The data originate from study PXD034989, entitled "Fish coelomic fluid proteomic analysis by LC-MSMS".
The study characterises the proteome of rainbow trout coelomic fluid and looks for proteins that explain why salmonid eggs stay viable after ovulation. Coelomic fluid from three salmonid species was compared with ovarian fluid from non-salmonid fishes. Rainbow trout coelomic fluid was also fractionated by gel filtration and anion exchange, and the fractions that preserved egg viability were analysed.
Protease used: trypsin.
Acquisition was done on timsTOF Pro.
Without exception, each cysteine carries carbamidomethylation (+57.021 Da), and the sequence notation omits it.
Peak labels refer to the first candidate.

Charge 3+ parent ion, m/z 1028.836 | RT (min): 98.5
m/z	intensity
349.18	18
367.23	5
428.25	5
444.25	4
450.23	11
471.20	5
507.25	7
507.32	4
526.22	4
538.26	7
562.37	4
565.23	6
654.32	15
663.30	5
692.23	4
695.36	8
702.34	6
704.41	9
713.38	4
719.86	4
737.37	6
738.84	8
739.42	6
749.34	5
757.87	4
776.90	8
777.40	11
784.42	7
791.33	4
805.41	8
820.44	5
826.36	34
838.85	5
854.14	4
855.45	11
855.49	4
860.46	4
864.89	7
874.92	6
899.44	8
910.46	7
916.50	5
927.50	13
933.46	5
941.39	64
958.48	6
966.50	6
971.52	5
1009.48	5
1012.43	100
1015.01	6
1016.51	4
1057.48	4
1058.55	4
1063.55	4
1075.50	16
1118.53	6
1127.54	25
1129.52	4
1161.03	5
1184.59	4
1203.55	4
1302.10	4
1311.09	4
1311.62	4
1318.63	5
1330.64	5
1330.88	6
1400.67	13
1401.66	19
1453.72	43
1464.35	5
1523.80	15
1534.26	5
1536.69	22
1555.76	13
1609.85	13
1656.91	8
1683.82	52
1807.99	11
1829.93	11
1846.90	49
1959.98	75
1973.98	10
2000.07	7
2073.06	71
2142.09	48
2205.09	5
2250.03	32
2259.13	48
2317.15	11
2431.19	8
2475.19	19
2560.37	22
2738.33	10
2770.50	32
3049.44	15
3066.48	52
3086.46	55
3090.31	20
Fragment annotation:
  349.18 y3+
  450.23 y4+
  471.20 y9++
  507.25 y5+
  538.26 b4+
  654.32 y6+
  776.90 b14++
  777.40 b14++ M+1
  826.36 y8+
  941.39 y9+
  1012.43 y10+
  1063.55 b19-H2O++
  1401.66 y13+
  1453.72 b13+
  1683.82 b15+
  1846.90 b16+
  1959.98 b17+
  2073.06 b18+
  2259.13 b20+
  2431.19 b22+
Proposed sequence: YQVFHPPVSMPVAVMYLLADGDFGTSSR
Match probability: 0.90
Alternative assignments: none
Share of listed intensity explained: 45% | Bonds covered: 13 of 27 | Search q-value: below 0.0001 | Protein: Alpha-2-macroglobulin-P isoform X1 (LOC109104206, A0A9Q9Y0H9) | Measured neutral mass: 3083.486 Da | Order taken from the database: Y1-F4, H5-A13, G21-D22, S26-R28